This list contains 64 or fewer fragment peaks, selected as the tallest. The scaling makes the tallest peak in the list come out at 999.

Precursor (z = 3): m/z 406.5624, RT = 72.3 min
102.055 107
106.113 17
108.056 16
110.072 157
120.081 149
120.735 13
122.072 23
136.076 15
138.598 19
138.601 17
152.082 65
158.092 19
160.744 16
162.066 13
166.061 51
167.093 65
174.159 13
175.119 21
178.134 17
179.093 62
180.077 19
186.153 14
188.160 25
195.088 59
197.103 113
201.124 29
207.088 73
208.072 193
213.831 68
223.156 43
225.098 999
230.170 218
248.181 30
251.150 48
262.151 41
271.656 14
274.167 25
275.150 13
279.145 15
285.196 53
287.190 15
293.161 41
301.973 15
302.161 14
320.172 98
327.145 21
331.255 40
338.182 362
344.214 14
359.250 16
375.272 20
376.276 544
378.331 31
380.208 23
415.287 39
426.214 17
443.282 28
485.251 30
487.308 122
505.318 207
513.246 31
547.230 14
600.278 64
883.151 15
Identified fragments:
102.055  immonium E
110.072  immonium H
120.081  immonium F
197.103  a2
207.088  b2-18
223.156  int(HL-28)
225.098  b2
230.170  intact tag
251.150  int(HL)
320.172  b3-18
338.182  b3
359.250  y1-17
376.276  y1
485.251  b4
487.308  y2-18
505.318  y2
513.246  int(HLFD)
600.278  b5
Assignment: SHLFDLEK(+229.16)
Reliability: 0.99
Molecular formula: C53[13C]4H89N12[15N]O16; Error: -0.1 ppm; Share of listed intensity explained: 71%; Bonds covered: 6 of 7; Neutral mass: 1216.665 Da; Residues the ladder does not order: S1-H2

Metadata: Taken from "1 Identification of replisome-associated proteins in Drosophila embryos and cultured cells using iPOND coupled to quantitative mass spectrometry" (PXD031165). The sample analysed here came from Drosophila melanogaster. Sample details: material: whole embryos; time: 3-5 h after egg laying (post-MZT); extract: iPOND streptavidin pull-down of EdU-labelled nascent chromatin; multiplexed conditions: EdU pulse and thymidine chase replicates. Proteins were cut into peptides with trypsin. Acquired with HCD fragmentation.